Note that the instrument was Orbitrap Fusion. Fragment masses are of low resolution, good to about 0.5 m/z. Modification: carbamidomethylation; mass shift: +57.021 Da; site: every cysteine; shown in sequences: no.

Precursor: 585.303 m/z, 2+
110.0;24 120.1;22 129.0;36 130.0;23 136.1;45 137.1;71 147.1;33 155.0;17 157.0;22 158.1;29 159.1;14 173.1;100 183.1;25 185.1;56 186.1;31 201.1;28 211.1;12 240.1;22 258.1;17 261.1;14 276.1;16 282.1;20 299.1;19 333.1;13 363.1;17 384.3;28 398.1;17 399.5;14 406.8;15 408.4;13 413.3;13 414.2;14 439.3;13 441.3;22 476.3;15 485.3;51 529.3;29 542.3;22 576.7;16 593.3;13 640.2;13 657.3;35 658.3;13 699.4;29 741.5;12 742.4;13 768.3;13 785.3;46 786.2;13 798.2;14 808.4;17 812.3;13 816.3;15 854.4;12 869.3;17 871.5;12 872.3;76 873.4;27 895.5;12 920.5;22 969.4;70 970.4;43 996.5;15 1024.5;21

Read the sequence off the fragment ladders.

The precursor ion at m/z 585.303 carries charge 2+, so its neutral mass is 1168.591 Da.

The y series is read from the C-terminus and starts from water plus a proton (19.018):
y 185.1: +166.1 = an open gap
y 299.1: +114.0 = N
y 398.1: +99.0 = V
y 529.3: +131.2 = M
y 657.3: +128.0 = K/Q
y 785.3: +128.0 = K/Q
y 872.3: +87.0 = S
y 969.4: +97.1 = P
Remainder from the last y ion to MH+: 200.2 = perhaps A + E, or L/I + S, or T + V (order unknown)

For the b series, read from the N-terminus and start from a proton (1.007):
b2 201.1: +200.1 = perhaps A + E, or L/I + S, or T + V (order unknown)
b 871.5: +670.4 = an open gap
Last b ion to MH+ minus water: 280.1 = an open gap

What the steps support is <gap 200.1>PS(K/Q)(K/Q)MVN<gap 166.1>; they leave the rest open.

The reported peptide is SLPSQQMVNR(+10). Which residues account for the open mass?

Gap 200.1 -> SL (200.116)
Gap 166.1 -> R(+10) (166.109)
The peptide's calculated mass is 1168.590 Da.

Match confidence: secure, 99%
Peaks accounted for:
173.1	a(2)
183.1	b(2)-18
185.1	y(1)
201.1	b(2)
282.1	y(2)-17
299.1	y(2)
398.1	y(3)
485.3	y(8)^2
529.3	y(4)
640.2	y(5)-17
657.3	y(5)
658.3	y(5)+i
768.3	y(6)-17
785.3	y(6)
786.2	y(6)+i
854.4	b(8)-17 or y(7)-18
871.5	b(8)
872.3	y(7)
873.4	y(7)+i
969.4	y(8)
970.4	y(8)+i